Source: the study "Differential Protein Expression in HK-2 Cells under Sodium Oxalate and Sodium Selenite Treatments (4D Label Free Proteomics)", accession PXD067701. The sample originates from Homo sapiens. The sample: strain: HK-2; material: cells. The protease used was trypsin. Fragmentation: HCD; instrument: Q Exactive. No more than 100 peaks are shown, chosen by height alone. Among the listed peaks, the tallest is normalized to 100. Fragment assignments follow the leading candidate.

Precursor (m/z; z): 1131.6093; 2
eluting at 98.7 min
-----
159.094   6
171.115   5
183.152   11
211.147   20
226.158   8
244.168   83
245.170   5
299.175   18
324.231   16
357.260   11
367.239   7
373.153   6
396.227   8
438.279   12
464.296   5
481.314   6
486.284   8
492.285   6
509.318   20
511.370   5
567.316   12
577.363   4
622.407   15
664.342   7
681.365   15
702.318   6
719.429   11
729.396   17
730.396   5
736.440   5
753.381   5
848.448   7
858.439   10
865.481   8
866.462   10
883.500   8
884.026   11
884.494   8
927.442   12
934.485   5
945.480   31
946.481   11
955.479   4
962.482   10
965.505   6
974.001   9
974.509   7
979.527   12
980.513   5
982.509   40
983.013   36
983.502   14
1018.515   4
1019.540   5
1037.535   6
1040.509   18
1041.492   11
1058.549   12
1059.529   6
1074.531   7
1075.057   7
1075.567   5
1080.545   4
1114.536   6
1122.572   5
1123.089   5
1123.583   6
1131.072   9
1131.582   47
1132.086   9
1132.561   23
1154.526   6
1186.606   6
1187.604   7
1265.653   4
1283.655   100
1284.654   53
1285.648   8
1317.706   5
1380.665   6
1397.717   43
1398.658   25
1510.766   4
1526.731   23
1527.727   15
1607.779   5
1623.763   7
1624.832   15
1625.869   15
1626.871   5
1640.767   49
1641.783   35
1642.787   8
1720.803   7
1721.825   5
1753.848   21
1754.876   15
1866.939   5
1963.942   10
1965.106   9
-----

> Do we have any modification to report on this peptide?
No modifications to list.

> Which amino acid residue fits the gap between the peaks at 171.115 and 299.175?
A difference of 128.060 is observed; it matches glutamine (Q), residue mass 128.059.

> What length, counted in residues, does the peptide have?
20 residues.

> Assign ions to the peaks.
244.168 (y2), 486.284 (y4), 729.396 (y6), 858.439 (y7), 945.480 (y8), 1058.549 (y9), 1186.606 (y10), 1283.655 (y11), 1397.717 (y12), 1526.731 (y13), 1640.767 (y14), 1753.848 (y15), 1866.939 (y16), 982.509 (y17++), 1075.057 (y19++), 171.115 (b2), 299.175 (b3), 396.227 (b4), 509.318 (b5), 622.407 (b6), 736.440 (b7), 865.481 (b8), 979.527 (b9), 1317.706 (b12), 226.158 (y2-H2O), 927.442 (y8-H2O), 1265.653 (y11-H2O), 1380.665 (y12-NH3), 1623.763 (y14-NH3), 974.001 (y17-NH3++), 1037.535 (y18-H2O++), 492.285 (b5-NH3), 848.448 (b8-NH3), 962.482 (b9-NH3), 1059.529 (b10-NH3), 1187.604 (b11-NH3), 481.314 (a5), 1122.572 (p-H2O++), 1123.089 (p-NH3++), 183.152 (internal-PL-CO), 211.147 (internal-PL), 324.231 (internal-PLL), 373.153 (internal-EGW), 567.316 (internal-PLLNE), 159.094 (immonium W), 245.170 (y2 isotope), 730.396 (y6 isotope), 946.481 (y8 isotope), 974.509 (y17-NH3++ isotope), 983.013 (y17++ isotope), 1075.567 (y19++ isotope), 1123.583 (p-NH3++ isotope), 1284.654 (y11 isotope), 1285.648 (y11 2nd isotope), 1527.727 (y13 isotope), 1641.783 (y14 isotope), 1642.787 (y14 2nd isotope)

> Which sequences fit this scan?
LGQPLLNENPQLSEGWEIPK (confidence 99%)

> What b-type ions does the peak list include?
b2, b3, b4, b5, b6, b7, b8, b9 and b12.

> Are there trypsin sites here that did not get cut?
None.